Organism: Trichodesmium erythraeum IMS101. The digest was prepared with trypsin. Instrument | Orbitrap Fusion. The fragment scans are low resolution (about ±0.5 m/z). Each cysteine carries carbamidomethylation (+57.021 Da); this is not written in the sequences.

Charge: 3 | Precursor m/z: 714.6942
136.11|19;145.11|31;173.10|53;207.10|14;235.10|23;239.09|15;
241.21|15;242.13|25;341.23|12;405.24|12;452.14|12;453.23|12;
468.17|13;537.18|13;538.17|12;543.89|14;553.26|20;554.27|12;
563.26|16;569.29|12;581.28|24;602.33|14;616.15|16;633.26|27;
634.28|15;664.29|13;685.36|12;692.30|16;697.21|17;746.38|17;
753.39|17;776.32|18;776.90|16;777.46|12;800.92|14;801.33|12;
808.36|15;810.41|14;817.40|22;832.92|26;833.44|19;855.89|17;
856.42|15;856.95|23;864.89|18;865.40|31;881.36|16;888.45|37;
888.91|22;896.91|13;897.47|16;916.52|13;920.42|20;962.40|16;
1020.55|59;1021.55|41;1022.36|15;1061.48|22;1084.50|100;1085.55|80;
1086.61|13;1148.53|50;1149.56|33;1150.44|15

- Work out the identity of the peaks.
  * 145.11 = a(2)
* 173.10 = b(2)
* 235.10 = y(3)^2+
* 452.14 = y(3)-NH3
* 697.21 = y(5)
* 808.36 = y(14)^2+
* 810.41 = y(6)
* 865.40 = y(15)^2+
* 881.36 = y(7)
* 962.40 = y(8)-H2O
* 1148.53 = y(10)
* 1149.56 = y(10) M+1

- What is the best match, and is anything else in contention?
  TAIQLNDTHPAVAIVEM[Oxidation]M[Oxidation]R
Estimated confidence: 0.99